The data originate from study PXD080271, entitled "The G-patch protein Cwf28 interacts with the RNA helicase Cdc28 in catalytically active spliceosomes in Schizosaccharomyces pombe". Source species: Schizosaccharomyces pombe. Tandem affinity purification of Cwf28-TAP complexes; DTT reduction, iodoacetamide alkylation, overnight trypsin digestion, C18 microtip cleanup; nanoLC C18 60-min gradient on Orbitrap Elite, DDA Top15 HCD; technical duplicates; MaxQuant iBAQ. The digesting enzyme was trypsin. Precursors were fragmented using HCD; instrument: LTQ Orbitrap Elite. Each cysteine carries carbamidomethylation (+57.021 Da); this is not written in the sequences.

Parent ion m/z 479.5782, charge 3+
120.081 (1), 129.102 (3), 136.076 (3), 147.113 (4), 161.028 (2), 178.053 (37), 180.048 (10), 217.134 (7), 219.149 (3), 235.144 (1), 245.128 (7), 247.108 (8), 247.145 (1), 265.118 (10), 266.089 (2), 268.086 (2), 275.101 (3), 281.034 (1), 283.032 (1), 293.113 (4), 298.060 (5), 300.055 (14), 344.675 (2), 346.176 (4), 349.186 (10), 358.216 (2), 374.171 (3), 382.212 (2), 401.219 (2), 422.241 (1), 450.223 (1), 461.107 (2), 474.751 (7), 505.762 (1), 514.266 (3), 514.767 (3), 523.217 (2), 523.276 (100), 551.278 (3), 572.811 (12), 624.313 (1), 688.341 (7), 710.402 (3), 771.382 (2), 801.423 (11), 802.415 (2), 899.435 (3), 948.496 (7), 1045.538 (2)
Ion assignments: 120.081 Imm-F, 129.102 y1-H2O, 136.076 Imm-Y, 147.113 y1, 217.134 internal PF-CO, 245.128 internal PF, 265.118 a2, 275.101 b2-H2O, 293.113 b2, 344.675 y5 2+, 349.186 y8 3+, 374.171 b3-H2O, 382.212 y9 3+, 401.219 y6 2+, 422.241 y3, 474.751 y7 2+, 514.266 y8-H2O 2+, 514.767 y8-NH3 2+, 523.276 y8 2+, 551.278 y4, 572.811 y9 2+, 624.313 internal PFLHE, 688.341 y5, 771.382 internal PFLHEF, 801.423 y6, 948.496 y7, 1045.538 y8
Call: EYVPFLHEFQK (99%)
Calculated mass: 1435.7136 Da
Precursor error: -0.6 ppm
Share of listed intensity explained: 67%
Bond coverage: 8 of 10
Protein: Elongator complex protein 1 (elp1, O59704)
Measured neutral mass: 1435.713 Da
Order not fixed by the main ion series: E1-Y2, F9-Q10